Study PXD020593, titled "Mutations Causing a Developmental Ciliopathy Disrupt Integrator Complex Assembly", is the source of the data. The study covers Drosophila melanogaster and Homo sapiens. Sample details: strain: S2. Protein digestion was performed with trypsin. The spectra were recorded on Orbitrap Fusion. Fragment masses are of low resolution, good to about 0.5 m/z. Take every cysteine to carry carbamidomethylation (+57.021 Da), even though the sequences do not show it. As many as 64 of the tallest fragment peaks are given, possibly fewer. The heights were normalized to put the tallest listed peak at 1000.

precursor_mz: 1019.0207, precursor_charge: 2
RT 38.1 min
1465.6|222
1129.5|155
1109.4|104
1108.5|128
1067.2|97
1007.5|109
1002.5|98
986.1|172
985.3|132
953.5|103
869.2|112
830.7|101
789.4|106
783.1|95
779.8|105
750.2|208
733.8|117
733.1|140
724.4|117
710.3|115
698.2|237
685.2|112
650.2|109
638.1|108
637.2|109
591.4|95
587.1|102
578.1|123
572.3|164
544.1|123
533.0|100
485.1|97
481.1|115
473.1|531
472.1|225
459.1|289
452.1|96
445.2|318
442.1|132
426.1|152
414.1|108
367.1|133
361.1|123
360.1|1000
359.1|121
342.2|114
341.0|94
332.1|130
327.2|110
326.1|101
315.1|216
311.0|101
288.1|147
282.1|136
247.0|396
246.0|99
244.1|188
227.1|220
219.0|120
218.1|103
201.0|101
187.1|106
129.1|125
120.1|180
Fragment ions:
m/z 129.1: y1-H2O
m/z 219.0: a2
m/z 247.0: b2
m/z 332.1: a3
m/z 360.1: b3
m/z 361.1: b3 M+1
m/z 445.2: a4
m/z 473.1: b4
m/z 481.1: y4
m/z 572.3: b5
m/z 637.2: y6
m/z 750.2: y7
m/z 783.1: y15^2
m/z 1007.5: y10
m/z 1108.5: y11
m/z 1109.4: y11 M+1
m/z 1465.6: y14
Sequences that fit:
1. N(+0.98)MIIVPEMTGSIIGVYNGK - 95%
Modifications: deamidation on N1 | Chemical formula: C90H149N21O28S2 | Monoisotopic mass: 2036.0322 Da | Precursor error: -2.6 ppm | Source protein: 40S ribosomal protein S15 (RpS15, Q7JZW2) | Residues: 85-103 | Species: Drosophila melanogaster | Residues the ladder does not order: N1-M2, P6-M8, G10-I12, G14-V15, Y16-K19